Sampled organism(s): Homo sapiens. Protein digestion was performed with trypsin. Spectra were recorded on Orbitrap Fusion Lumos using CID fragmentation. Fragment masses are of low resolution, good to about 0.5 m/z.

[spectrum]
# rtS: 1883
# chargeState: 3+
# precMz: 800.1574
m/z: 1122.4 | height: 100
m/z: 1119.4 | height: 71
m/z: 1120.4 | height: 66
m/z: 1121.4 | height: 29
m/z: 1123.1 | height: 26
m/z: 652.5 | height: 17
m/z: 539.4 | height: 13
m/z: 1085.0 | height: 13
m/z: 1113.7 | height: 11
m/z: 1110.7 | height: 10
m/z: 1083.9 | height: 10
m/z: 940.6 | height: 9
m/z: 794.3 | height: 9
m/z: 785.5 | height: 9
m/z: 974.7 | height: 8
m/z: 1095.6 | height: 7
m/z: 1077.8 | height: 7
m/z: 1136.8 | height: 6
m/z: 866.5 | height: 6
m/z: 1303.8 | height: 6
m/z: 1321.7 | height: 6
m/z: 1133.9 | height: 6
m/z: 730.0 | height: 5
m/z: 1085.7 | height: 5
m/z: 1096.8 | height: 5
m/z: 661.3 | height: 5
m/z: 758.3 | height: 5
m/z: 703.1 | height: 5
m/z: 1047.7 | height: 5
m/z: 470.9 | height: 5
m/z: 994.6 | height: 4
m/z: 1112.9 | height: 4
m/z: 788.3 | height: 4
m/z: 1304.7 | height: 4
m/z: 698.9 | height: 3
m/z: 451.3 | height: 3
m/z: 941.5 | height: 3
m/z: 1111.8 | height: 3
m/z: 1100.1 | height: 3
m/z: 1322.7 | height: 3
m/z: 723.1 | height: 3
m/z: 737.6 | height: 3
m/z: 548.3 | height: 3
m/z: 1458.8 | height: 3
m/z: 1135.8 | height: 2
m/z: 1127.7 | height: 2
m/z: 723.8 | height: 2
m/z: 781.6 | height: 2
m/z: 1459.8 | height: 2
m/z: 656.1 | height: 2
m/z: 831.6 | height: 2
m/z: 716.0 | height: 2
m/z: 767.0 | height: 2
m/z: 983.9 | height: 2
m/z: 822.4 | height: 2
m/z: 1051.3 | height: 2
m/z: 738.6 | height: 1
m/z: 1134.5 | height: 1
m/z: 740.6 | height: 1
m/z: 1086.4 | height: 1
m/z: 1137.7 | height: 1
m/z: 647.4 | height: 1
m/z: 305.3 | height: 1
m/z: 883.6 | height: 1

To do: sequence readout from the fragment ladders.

With a charge of 3+, the precursor at m/z 800.1574 amounts to 2397.450 Da as a neutral molecule.

y ions: C-terminus first, starting mass water plus a proton (19.018):
y1 451.3: +432.3 = K(+304.21)
y2 883.6: +432.3 = K(+304.21)
y3 940.6: +57.0 = G
y4 1077.8: +137.2 = H
y6 1303.8: +226.0 = perhaps E + P, or L/I + L/I (order unknown)
How far from the last y ion to MH+? 1094.7 = a gap (residues unknown)

b series, N-terminal end first, starting from the mass of a proton (1.007):
b1 737.6: +736.6 = K(+304.21) with the terminal +304.21
b3 994.6: +257.0 = perhaps A + W, or E + Q, or R + T (order unknown)
b4 1095.6: +101.0 = T
b6 1321.7: +226.1 = perhaps E + P, or L/I + L/I (order unknown)
b7 1458.8: +137.1 = H
MH+ less water exceeds the last b ion by 921.6, corresponding to a gap (residues unknown)

Together the steps give [TMTpro]-K[TMTpro]<gap 257.0>T<gap 226.1>HGK[TMTpro]K[TMTpro], with each open stretch written as its mass.

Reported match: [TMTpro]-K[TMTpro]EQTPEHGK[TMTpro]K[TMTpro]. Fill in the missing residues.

Gap 257.0 -> EQ (257.101)
Gap 226.1 -> PE (226.095)
Peptide mass: 2397.449 Da (calculated).

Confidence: very high, 99%
Ions assigned: 451.3 (y1), 470.9 (y3^2), 539.4 (y4^2 or b4-18^2), 548.3 (b4^2), 652.5 (y6^2 or b6-18^2), 661.3 (b6^2), 703.1 (y7^2), 730.0 (b7^2), 737.6 (b1), 738.6 (b1+i), 794.3 (p-18^3), 883.6 (y2), 940.6 (y3), 941.5 (y3+i), 974.7 (b9^2), 994.6 (b3), 1077.8 (y4), 1095.6 (b4), 1303.8 (y6), 1321.7 (b6), 1322.7 (b6+i), 1458.8 (b7), 1459.8 (b7+i)